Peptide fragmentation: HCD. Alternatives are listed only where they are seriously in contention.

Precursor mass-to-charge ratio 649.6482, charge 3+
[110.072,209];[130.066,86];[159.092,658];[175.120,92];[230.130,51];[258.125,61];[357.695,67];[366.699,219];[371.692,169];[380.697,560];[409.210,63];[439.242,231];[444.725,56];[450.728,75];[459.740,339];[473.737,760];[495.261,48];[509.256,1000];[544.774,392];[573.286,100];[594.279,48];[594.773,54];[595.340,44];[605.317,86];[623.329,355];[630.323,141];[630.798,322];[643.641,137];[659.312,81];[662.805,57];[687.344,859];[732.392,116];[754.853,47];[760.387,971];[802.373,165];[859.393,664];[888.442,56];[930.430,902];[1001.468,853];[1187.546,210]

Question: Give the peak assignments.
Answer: {"y1 +R": 175.12, "y5": 630.32, "y6 +G": 687.34, "y7 +D": 802.37, "y8 +G": 859.39, "y9 +A": 930.43, "y10 +A": 1001.47, "y11 +W": 1187.55, "y11^2": 594.28, "y12^2 +H": 662.81, "y14^2 +PS": 754.85, "b4": 439.24, "b6 +PS": 623.33, "b7 +H": 760.39, "b7^2": 380.70, "b8^2 +W": 473.74, "b9^2 +A": 509.26, "b10^2 +A": 544.77, "b11^2 +G": 573.29, "b12^2 +D": 630.80, "b13^2 +G": 659.31, "b6-H2O": 605.32, "b7-H2O^2": 371.69, "a7": 732.39, "prec-H2O^3": 643.64, "int WA-CO": 230.13, "int WA": 258.13, "immonium H": 110.07, "immonium W": 159.09}

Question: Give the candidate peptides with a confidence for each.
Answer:
#1 RGPQPSHWAAGDGPTQER (very strong)

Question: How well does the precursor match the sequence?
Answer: Error +4.3 ppm vs. calculated m/z 649.6454.

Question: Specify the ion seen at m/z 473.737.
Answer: The ion b8^2 accounts for m/z 473.737: the first 8 residues (RGPQPSHW), charge 2+.